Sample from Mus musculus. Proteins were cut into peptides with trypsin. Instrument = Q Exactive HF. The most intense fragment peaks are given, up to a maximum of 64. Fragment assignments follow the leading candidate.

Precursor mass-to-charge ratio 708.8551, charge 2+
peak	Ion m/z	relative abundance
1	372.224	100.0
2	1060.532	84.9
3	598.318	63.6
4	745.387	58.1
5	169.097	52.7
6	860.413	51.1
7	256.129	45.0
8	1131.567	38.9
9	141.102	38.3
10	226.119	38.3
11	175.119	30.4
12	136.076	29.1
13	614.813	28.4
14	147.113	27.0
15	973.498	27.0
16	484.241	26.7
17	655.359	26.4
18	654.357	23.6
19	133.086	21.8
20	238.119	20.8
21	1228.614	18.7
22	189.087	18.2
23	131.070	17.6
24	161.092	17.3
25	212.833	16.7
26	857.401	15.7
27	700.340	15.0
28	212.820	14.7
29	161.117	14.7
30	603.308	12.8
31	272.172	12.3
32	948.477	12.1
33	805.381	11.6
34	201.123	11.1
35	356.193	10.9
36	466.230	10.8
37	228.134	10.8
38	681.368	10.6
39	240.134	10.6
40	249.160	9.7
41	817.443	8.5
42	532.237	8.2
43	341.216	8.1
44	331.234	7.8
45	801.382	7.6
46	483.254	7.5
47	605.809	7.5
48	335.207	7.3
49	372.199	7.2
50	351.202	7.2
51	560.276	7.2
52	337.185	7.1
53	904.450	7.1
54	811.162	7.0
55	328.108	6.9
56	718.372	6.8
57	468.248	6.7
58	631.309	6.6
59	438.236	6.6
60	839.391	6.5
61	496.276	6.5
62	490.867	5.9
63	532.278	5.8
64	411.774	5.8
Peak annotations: y(3) = 372.22; y(9) = 1060.53; y(5) = 598.32; y(6) = 745.39; internal-PA = 169.10; y(7) = 860.41; internal-SPA = 256.13; y(10) = 1131.57; internal-PA-CO = 141.10; internal-PQ = 226.12; y(11)++ = 614.81; y(1) = 147.11; y(8) = 973.50; y(4)-NH3 = 484.24; internal-SPA-H2O = 238.12; y(11) = 1228.61; b(2) = 189.09; a(2) = 161.09; parent-NH3++ = 700.34; internal-SL = 201.12; b(8)-H2O = 801.38; y(4)-H2O = 483.25; y(11)-H2O++ = 605.81; internal-PASLDF = 631.31
ID: TSPASLDFPEPQK
Certainty: high
Alternative assignments: none in contention
Modifications: none; Molecular formula: C63H97N15O22; Precursor error: +1.7 ppm; Matched intensity: 64%; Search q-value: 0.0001; Protein match: Chromosome alignment-maintaining phosphoprotein 1 (Champ1, Q8K327); Species: Mus musculus; Precursor neutral mass: 1415.696 Da